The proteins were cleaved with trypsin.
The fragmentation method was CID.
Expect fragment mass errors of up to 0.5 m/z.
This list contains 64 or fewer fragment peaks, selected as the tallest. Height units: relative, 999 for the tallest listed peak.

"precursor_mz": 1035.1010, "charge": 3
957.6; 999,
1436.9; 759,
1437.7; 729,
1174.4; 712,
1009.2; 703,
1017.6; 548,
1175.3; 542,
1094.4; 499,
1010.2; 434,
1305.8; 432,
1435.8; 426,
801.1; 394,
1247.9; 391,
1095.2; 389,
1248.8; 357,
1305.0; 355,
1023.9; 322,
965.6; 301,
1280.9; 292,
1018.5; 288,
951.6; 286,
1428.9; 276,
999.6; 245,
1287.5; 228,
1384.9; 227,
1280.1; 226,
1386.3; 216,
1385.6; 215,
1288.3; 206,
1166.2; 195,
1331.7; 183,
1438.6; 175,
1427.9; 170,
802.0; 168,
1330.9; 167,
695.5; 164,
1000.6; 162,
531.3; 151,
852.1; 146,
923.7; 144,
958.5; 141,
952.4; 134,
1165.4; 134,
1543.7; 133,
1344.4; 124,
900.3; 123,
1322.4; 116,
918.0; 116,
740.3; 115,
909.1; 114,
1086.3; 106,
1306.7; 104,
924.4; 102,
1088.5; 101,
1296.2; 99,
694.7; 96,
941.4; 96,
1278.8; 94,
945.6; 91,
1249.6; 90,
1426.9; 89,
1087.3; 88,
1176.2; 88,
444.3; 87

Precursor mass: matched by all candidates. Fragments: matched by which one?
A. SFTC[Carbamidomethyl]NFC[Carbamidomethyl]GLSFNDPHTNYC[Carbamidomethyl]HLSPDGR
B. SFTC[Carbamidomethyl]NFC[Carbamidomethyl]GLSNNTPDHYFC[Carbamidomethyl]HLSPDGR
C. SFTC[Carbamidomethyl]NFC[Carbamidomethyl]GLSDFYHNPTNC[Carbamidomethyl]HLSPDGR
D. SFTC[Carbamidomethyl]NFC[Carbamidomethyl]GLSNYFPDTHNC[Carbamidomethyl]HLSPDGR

B: SFTC[Carbamidomethyl]NFC[Carbamidomethyl]GLSNNTPDHYFC[Carbamidomethyl]HLSPDGR. Per candidate, the matched b and y ions number 16 for A, 18 for B, 14 for C and 15 for D.

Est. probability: 99%
Ions assigned: y4 444.3, y5 531.3, b6-NH3 740.3, y13++ or b14++ 801.1, b7-NH3 900.3, y8 941.4, y16++ 965.6, y17++ 1009.2, y9 1088.5, y19++ 1094.4, b10 or y20++ 1174.4, y21++ 1247.9, b21++ 1287.5, y22++ 1305.0, b22++ 1330.9, y23++ 1384.9, b12-NH3 1385.6, b24++ 1436.9